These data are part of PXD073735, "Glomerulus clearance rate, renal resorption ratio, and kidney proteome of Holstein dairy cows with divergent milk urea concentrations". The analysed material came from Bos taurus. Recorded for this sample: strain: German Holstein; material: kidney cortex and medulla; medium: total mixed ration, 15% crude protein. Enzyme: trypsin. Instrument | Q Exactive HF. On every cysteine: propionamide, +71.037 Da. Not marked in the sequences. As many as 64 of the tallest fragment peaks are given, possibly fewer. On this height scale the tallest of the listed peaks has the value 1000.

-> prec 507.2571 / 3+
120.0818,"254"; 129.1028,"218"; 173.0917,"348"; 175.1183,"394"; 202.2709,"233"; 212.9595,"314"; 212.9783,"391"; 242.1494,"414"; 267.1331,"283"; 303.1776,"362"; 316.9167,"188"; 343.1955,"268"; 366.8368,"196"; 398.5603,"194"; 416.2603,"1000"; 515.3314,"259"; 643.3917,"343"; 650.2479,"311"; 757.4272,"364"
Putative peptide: ATM[Oxidation]QDSLNQVLQR
Match confidence: 99%
PTMs: oxidation on M3 | Calculated mass: 1518.7460 Da | Matched intensity: 60% | Cleavages seen: 8 of 12 | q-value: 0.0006 | Precursor neutral mass: 1518.749 Da
Ion assignments:
173.09,b2
175.12,y1
242.15,internal-LQ
303.18,y2
416.26,y3
515.33,y4
643.39,y5
650.25,b6
757.43,y6